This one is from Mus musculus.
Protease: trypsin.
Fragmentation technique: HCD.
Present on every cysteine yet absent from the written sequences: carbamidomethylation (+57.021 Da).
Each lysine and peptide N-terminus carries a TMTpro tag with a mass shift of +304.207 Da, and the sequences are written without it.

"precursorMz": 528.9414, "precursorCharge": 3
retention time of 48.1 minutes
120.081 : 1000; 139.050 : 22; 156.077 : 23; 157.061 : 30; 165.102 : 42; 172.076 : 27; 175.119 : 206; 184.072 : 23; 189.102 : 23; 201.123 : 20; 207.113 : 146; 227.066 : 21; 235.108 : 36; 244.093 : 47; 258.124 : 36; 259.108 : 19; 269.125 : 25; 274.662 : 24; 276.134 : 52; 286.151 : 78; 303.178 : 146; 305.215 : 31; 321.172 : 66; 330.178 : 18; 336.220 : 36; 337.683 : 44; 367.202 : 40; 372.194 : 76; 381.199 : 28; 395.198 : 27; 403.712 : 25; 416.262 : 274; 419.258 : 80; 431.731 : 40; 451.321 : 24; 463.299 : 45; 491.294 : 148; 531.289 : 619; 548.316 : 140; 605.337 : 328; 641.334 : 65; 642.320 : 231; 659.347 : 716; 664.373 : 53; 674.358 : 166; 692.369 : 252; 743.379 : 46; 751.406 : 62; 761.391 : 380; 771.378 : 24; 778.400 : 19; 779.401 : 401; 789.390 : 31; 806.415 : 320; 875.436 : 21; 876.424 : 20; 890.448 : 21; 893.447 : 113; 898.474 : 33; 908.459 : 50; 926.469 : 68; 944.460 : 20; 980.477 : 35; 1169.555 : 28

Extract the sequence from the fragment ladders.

Precursor record: m/z 528.9414 | charge 3+ | neutral mass 1583.802 Da.

y series read C-terminus first; origin at water plus a proton (19.018):
y1 175.119: +156.101 = R
y2 303.178: +128.059 = Q
y3 416.262: +113.084 = L/I
y4 531.289: +115.027 = D
y5 659.347: +128.058 = Q
y6 806.415: +147.068 = F
y7 893.447: +87.032 = S
y8 980.477: +87.030 = S
From: last y ion; to: whole peptide (MH+); difference: 604.33 = a gap that fits H + Y, or N + W, after taking off the terminal +304.21 (order open)

Reading from the N-terminal end, the b series starts at a proton (1.007):
b1 491.294: +490.287 = W with the terminal +304.21
b2 548.316: +57.022 = G
b3 605.337: +57.021 = G
b4 692.369: +87.032 = S
b5 779.401: +87.032 = S
b6 926.469: +147.068 = F
b8 1169.555: +243.086 = a gap that fits D + Q, or E + N, or G + W (order open)
MH+ - H2O - last b ion: 397.24 = a gap, not read here

The peptide comes out as WGGSSFQDIQR, calculated mass 1583.802 Da. Note that the steps do not separate L from I.

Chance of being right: 99%
Marked peaks: [(175.119, "y1"), (303.178, "y2"), (416.262, "y3"), (531.289, "y4"), (659.347, "y5"), (330.178, "y5 2+"), (806.415, "y6"), (403.712, "y6 2+"), (893.447, "y7"), (980.477, "y8"), (491.294, "b1"), (548.316, "b2"), (605.337, "b3"), (692.369, "b4"), (779.401, "b5"), (926.469, "b6"), (1169.555, "b8"), (286.151, "y2-NH3"), (641.334, "y5-H2O"), (642.320, "y5-NH3"), (321.172, "y5-H2O 2+"), (789.390, "y6-NH3"), (395.198, "y6-NH3 2+"), (875.436, "y7-H2O"), (876.424, "y7-NH3"), (674.358, "b4-H2O"), (761.391, "b5-H2O"), (908.459, "b6-H2O"), (463.299, "a1"), (664.373, "a4"), (751.406, "a5"), (898.474, "a6"), (207.113, "int(SF-CO)"), (235.108, "int(SF)"), (244.093, "int(QD)"), (276.134, "int(FQ)"), (120.081, "imm F"), (305.215, "whole tag")]